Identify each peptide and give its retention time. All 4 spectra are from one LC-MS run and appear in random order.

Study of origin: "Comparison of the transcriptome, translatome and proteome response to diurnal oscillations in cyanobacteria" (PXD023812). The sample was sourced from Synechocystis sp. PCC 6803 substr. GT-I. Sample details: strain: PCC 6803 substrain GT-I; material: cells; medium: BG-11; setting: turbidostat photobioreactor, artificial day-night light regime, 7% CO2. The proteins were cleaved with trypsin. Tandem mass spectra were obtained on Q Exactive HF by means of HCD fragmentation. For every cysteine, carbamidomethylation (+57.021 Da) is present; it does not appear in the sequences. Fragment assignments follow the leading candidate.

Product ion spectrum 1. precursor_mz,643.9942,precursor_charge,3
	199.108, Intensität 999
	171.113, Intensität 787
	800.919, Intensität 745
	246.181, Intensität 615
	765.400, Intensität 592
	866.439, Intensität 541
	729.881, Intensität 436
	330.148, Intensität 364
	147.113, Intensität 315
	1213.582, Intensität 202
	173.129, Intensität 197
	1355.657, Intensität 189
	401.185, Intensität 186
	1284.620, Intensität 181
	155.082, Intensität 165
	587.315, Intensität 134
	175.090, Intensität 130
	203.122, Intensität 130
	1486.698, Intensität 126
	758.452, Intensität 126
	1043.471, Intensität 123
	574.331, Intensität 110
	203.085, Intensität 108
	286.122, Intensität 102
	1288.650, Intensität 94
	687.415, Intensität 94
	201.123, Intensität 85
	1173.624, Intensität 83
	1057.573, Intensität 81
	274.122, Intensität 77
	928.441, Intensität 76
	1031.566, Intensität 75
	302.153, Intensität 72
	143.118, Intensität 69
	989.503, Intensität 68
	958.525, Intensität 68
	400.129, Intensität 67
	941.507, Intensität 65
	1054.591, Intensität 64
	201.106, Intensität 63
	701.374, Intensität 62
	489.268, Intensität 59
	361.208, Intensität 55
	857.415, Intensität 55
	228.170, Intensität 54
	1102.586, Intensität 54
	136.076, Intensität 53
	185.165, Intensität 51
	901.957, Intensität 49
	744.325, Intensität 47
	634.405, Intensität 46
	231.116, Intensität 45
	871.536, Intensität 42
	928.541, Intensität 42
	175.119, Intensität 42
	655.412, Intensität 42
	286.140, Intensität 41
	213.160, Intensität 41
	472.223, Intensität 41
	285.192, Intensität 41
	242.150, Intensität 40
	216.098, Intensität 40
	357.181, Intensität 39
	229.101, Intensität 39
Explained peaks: 147.11 -> y1 +K, 246.18 -> y2 +V, 361.21 -> y3 +D, 489.27 -> y5 +GA, 989.50 -> y9, 1102.59 -> y10 +I, 1173.62 -> y11 +A, 587.32 -> y11++, 1288.65 -> y12 +D, 701.37 -> y13++ +I, 729.88 -> y14++ +G, 765.40 -> y15++ +A, 800.92 -> y16++ +A, 866.44 -> y17++ +M, 901.96 -> y18++ +A, 199.11 -> b2 +(+26.02)-TA, 330.15 -> b3 +M, 401.19 -> b4 +A, 472.22 -> b5 +A, 228.17 -> y2-H2O, 171.11 -> a2, 302.15 -> a3, 175.09 -> internal AM-CO, 203.09 -> internal AM, 242.15 -> internal AGI, 274.12 -> internal AMA, 286.14 -> internal GID
Best hit: (+26.02)-TAMAAGIDAINRTEGADVK
Est. probability: 0.85
Runners-up: none of these (0.15)
Elution time: 41.2 minutes

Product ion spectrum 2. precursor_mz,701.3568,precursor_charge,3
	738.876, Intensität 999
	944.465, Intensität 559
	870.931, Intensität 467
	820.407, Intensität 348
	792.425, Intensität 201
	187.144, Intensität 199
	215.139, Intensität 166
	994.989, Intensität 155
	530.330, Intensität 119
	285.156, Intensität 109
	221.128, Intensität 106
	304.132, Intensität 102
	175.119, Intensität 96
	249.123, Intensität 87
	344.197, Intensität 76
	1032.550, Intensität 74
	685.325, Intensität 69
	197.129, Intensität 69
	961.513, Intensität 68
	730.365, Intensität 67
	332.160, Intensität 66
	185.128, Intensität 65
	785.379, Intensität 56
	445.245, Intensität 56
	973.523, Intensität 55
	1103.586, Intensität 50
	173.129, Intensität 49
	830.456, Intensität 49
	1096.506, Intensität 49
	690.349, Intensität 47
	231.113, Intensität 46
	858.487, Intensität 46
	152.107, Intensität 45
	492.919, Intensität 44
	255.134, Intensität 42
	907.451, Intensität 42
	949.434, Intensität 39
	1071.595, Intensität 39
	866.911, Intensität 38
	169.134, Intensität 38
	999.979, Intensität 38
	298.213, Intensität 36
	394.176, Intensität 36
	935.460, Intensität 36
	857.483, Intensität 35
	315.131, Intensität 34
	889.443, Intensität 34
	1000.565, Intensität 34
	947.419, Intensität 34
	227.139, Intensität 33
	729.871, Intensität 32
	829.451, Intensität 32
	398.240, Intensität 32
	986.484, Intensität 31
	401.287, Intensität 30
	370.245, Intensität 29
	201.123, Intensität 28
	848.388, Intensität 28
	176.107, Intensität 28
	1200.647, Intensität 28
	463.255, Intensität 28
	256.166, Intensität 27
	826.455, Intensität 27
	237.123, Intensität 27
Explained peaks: 175.12 -> y1 +R, 401.29 -> y3 +IL, 530.33 -> y4 +E, 792.43 -> y6 +FD, 907.45 -> y7 +N(+0.98), 690.35 -> y12++, 738.88 -> y13++ +P, 820.41 -> y14++ +Y, 870.93 -> y15++ +T, 944.47 -> y16++ +F, 994.99 -> y17++ +T, 215.14 -> b2 +LT, 463.26 -> b4 +FT, 889.44 -> y7-H2O, 729.87 -> y13-H2O++, 730.37 -> y13-NH3++, 935.46 -> y16-H2O++, 986.48 -> y17-NH3++, 197.13 -> b2-H2O, 344.20 -> b3-H2O, 445.25 -> b4-H2O, 187.14 -> a2, 221.13 -> internal TF-CO, 231.11 -> internal TF-H2O, 249.12 -> internal TF, 332.16 -> internal YPA
Best hit: LTFTYPASTGRN(+0.98)FDEILR
Est. probability: 0.99
Runners-up: none found
Elution time: 53.5 minutes

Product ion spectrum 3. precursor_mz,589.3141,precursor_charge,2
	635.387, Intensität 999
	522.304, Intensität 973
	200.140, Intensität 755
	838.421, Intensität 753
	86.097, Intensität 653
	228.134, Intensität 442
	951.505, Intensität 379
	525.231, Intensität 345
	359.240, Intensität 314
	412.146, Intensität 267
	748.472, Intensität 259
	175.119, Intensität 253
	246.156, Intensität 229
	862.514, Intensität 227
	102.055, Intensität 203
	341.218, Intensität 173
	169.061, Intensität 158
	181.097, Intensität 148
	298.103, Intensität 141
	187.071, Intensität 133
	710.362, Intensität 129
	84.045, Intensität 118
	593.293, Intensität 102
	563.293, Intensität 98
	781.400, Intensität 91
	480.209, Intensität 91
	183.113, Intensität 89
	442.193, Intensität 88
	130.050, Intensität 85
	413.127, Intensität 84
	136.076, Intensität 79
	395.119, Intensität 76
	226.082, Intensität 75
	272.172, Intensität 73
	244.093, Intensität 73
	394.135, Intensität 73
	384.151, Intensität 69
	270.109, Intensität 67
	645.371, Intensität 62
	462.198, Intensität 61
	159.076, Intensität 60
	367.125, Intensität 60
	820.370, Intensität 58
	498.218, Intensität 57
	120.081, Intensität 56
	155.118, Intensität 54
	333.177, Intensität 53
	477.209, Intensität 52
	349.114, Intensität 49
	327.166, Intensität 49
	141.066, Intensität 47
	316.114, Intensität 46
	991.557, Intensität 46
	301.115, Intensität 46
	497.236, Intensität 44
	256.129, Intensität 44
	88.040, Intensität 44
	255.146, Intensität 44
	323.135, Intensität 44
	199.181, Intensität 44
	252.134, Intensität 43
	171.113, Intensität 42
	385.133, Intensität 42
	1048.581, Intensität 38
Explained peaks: 175.12 -> y1 +R, 246.16 -> y2 +A, 359.24 -> y3 +L, 522.30 -> y4 +Y, 635.39 -> y5 +L, 748.47 -> y6 +L, 862.51 -> y7 +N, 991.56 -> y8 +E, 1048.58 -> y9 +G, 187.07 -> b2 +EG, 316.11 -> b3 +E, 169.06 -> b2-H2O, 298.10 -> b3-H2O, 412.15 -> b4-H2O, 413.13 -> b4-NH3, 525.23 -> b5-H2O, 102.06 -> a1, 159.08 -> a2, 200.14 -> internal NL-CO, 226.08 -> internal EN-H2O, 228.13 -> internal NL, 244.09 -> internal EN, 301.12 -> internal GEN, 341.22 -> internal NLL, 84.05 -> immonium E-H2O, 86.10 -> immonium L/I, 136.08 -> immonium Y
Best hit: EGENLLYLAR
Est. probability: 0.99
Runners-up: none found
Elution time: 45.8 minutes

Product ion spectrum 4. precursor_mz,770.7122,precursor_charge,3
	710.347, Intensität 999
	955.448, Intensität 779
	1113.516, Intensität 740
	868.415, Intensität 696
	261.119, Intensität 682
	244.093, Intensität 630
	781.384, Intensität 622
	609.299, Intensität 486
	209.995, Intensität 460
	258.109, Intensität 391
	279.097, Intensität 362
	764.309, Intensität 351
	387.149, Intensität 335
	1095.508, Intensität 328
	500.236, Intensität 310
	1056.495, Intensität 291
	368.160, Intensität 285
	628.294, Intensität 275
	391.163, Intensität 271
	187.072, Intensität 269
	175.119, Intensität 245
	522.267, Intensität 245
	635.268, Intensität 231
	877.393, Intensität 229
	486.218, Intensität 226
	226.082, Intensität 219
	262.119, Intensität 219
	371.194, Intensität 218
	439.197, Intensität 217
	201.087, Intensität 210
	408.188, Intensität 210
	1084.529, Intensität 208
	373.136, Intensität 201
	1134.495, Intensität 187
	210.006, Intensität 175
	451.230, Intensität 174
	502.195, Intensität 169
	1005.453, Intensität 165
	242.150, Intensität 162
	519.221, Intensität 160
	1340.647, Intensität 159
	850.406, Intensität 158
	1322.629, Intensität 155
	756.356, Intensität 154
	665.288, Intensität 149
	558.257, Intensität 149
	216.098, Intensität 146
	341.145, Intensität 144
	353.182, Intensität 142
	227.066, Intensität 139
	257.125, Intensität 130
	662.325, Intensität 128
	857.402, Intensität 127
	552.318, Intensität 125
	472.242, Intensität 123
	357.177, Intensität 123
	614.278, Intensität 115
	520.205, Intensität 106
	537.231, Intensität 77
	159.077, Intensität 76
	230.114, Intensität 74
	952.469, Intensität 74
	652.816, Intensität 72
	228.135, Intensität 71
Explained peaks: 175.12 -> y1 +R, 451.23 -> y3 +FE, 522.27 -> y4 +A, 609.30 -> y5 +S, 710.35 -> y6 +T, 781.38 -> y7 +A, 868.42 -> y8 +S, 955.45 -> y9 +S, 1056.50 -> y10 +T, 1113.52 -> y11 +G, 1340.65 -> y14 +GGL, 187.07 -> b2 +AN(+0.98), 258.11 -> b3 +A, 387.15 -> b4 +E, 500.24 -> b5 +L, 628.29 -> b6 +Q, 756.36 -> b7 +Q, 857.40 -> b8 +T, 1084.53 -> b11 +LGG, 850.41 -> y8-H2O, 1095.51 -> y11-H2O, 1322.63 -> y14-H2O, 952.47 -> b9-H2O, 159.08 -> a2, 230.11 -> a3, 472.24 -> a5, 201.09 -> internal AE, 228.14 -> internal LGG, 242.15 -> internal LQ, 257.13 -> internal QQ, 353.18 -> internal ELQ-H2O, 371.19 -> internal ELQ
Best hit: AN(+0.98)AELQQTLGGLGTSSATSAFER
Est. probability: 0.95
Runners-up: none found
Elution time: 49.9 minutes